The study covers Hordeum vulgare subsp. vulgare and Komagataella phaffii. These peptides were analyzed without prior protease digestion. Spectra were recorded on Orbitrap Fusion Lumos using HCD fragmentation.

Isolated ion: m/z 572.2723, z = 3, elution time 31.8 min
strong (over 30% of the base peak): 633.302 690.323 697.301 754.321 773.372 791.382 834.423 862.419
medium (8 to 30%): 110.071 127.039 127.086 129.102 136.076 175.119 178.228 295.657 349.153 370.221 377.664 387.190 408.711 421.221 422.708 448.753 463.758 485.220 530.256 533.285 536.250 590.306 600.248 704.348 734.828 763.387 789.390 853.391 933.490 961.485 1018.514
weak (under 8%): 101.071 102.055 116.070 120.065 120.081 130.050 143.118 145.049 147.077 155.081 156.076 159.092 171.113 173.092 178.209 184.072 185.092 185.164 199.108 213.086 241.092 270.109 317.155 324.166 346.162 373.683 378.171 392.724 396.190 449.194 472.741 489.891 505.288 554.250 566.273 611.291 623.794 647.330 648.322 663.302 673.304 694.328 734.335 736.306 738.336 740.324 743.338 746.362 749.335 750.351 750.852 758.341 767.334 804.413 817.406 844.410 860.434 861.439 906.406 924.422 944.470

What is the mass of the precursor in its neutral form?
1713.795 Da. Working: subtract the proton mass 1.00728 from the m/z, then multiply by 3.

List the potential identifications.
  RGGVYGGGSAVGPDYM(ox)R (prob. 99%)

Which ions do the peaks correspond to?
862.419 b10 | 690.323 y6-CH4SO | 754.321 y6 | 834.423 a10 | 773.372 b9-H2O | 791.382 b9 | 697.301 y5 | 633.302 y5-CH4SO | 349.153 y5²⁺ | 789.390 y7-CH4SO | 704.348 b8 | 853.391 y7 | 933.490 a11 | 600.248 y4 | 485.220 y3 | 136.076 imm. Y | 387.190 b9-H2O²⁺ | 421.221 y3-CH4SO | 377.664 y6²⁺ | 590.306 b6 | 533.285 b5 | 536.250 y4-CH4SO | 1018.514 b12 | 370.221 b4 | 961.485 b11 | 763.387 a9 | 422.708 b10-H2O²⁺ | 295.657 b6²⁺ | 127.086 internal-GP-CO | 175.119 y1 | 647.330 b7 | 155.081 internal-GP | 143.118 internal-AV-CO | 324.166 b7²⁺ | 924.422 y8 | 270.109 internal-GPD | 213.086 internal-PD | 673.304 y13²⁺ | 317.155 y5-CH4SO²⁺ | 396.190 b9²⁺ | 844.410 b10-H2O | 171.113 internal-AV | 505.288 a5 | 554.250 y11-H2O²⁺ | 566.273 prec-H2O³⁺ | 736.306 y6-H2O | 860.434 y8-CH4SO | 944.470 b11-NH3 | 185.092 internal-PD-CO

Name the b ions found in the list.
b4, b5, b6, b7, b8, b9, b10, b11 and b12.